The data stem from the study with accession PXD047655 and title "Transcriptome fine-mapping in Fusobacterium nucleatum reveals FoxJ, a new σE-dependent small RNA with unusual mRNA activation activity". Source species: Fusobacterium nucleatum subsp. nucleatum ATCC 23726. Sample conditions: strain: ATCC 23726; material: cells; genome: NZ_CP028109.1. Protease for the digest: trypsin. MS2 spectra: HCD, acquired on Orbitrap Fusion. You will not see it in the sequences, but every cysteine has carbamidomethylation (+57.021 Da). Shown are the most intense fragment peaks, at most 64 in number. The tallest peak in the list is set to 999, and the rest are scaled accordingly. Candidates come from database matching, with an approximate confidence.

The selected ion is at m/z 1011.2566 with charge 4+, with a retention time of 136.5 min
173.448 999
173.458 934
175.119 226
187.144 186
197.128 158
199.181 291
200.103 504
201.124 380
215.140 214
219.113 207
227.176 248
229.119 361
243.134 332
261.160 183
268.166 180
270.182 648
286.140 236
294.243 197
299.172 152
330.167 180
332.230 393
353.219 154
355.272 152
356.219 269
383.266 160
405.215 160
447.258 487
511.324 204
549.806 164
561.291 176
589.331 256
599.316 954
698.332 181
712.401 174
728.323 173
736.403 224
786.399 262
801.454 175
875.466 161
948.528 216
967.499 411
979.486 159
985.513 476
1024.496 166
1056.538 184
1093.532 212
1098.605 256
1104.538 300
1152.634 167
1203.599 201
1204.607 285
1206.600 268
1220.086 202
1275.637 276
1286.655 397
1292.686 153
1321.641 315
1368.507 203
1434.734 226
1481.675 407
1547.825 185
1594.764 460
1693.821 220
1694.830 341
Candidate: VGIIGAGTMGAGIAQAFAQTEGFTVVLCDINNEFAAN[+0.9840]GKK (prob. 85%)
Chemical formula: C177H281N47O57S2; Matched intensity: 36%; Bonds covered: 16 of 39; Protein: 3-hydroxyacyl-CoA dehydrogenase, NAD binding domain protein (hbd, D5RAC0); Protein's organism: Fusobacterium nucleatum; Order not fixed by the main ion series: V1-I3, G5-A6, G7-G12, A14-V25, N32-E33, G38-K40
Peaks accounted for:
173.448 999 unassigned
173.458 934 unassigned
175.119 226 unassigned
187.144 186 unassigned
197.128 158 unassigned
199.181 291 unassigned
200.103 504 unassigned
201.124 380 unassigned
215.140 214 unassigned
219.113 207 unassigned
227.176 248 unassigned
229.119 361 unassigned
243.134 332 unassigned
261.160 183 unassigned
268.166 180 unassigned
270.182 648 b3
286.140 236 unassigned
294.243 197 unassigned
299.172 152 int IGAG
330.167 180 unassigned
332.230 393 y3
353.219 154 unassigned
355.272 152 a4
356.219 269 unassigned
383.266 160 b4
405.215 160 int GFTV
447.258 487 y4
511.324 204 b6
549.806 164 unassigned
561.291 176 unassigned
589.331 256 y6
599.316 954 unassigned
698.332 181 unassigned
712.401 174 unassigned
728.323 173 unassigned
736.403 224 y7
786.399 262 unassigned
801.454 175 unassigned
875.466 161 unassigned
948.528 216 unassigned
967.499 411 b12-H2O
979.486 159 y9
985.513 476 b12
1024.496 166 unassigned
1056.538 184 unassigned
1093.532 212 y10
1098.605 256 b13
1104.538 300 unassigned
1152.634 167 unassigned
1203.599 201 unassigned
1204.607 285 unassigned
1206.600 268 y11
1220.086 202 y22-NH3^2
1275.637 276 unassigned
1286.655 397 unassigned
1292.686 153 unassigned
1321.641 315 y12
1368.507 203 unassigned
1434.734 226 unassigned
1481.675 407 y13
1547.825 185 unassigned
1594.764 460 y14
1693.821 220 y15
1694.830 341 y15 iso1